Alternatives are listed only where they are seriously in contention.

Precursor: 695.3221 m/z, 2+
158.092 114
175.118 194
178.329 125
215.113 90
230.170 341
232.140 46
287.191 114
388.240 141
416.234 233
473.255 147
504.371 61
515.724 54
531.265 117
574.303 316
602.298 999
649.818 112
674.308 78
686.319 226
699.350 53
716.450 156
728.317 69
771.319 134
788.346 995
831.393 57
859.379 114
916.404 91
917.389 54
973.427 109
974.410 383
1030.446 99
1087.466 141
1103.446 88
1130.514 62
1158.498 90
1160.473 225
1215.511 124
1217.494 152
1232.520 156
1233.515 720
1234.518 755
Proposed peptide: [TMT6plex]-GEGEPC[Carbamidomethyl]GGGGAGR, 0.99
Modified residues: a TMT 6/10/11-plex tag on the N-terminus and carbamidomethylation on C6; Monoisotopic mass: 1388.6306 Da; Matched intensity: 66%; Backbone bonds with an ion: 12 of 12; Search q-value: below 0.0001; Protein match: Insulin-like growth factor-binding protein 7 (IGFBP7, Q16270); Protein positions: 66-78; Neutral mass: 1388.630 Da; Residues whose order the peaks leave open: none
Matched peaks:
158.092 114 y1-NH3
175.118 194 y1
178.329 125 ?
215.113 90 y2-NH3
230.170 341 tag ion
232.140 46 y2
287.191 114 b1
388.240 141 a2
416.234 233 b2
473.255 147 b3
504.371 61 ?
515.724 54 ?
531.265 117 y7
574.303 316 a4
602.298 999 b4
649.818 112 ?
674.308 78 ?
686.319 226 precursor-H2O(2+)
699.350 53 b5
716.450 156 ?
728.317 69 ?
771.319 134 y9-NH3
788.346 995 y9
831.393 57 ?
859.379 114 b6
916.404 91 b7
917.389 54 y10
973.427 109 b8
974.410 383 y11
1030.446 99 b9
1087.466 141 b10
1103.446 88 y12
1130.514 62 a11
1158.498 90 b11
1160.473 225 ?
1215.511 124 ?
1217.494 152 ?
1232.520 156 ?
1233.515 720 ?
1234.518 755 ?

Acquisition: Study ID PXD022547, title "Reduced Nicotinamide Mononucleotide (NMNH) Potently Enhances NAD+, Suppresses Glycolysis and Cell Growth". The sample was prepared from Homo sapiens. Recorded for this sample: material: cultured cells. The enzyme used for digestion was trypsin. Measured on Orbitrap Fusion Lumos (HCD).